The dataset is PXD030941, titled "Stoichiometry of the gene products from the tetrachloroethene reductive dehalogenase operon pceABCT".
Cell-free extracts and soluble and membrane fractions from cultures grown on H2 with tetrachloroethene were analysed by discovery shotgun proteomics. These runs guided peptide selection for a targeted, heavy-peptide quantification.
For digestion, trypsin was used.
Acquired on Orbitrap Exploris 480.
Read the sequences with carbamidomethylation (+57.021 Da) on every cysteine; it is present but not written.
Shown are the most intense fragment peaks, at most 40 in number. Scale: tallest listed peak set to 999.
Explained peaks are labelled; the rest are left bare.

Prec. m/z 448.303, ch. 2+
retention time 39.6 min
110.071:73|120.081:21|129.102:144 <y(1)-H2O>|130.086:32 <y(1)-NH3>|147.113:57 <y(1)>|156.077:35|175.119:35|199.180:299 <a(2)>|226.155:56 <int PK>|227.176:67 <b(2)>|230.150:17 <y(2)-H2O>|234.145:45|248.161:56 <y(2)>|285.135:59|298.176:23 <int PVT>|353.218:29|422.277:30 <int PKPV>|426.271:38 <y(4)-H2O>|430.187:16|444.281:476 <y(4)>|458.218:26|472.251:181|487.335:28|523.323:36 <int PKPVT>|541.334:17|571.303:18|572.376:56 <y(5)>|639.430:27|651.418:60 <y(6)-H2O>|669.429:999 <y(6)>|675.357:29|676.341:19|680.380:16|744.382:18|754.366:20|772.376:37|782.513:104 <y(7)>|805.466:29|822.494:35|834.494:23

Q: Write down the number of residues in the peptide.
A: Peptide length = 8 residues.

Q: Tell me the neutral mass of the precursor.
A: Result 894.591 Da; calc: (m/z − 1.00728) × 2.

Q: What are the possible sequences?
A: ILPKPVTK
Posterior probability: 0.99
Close rivals: none close

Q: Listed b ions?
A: b2.

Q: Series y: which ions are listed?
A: y1, y2, y4, y5, y6 and y7.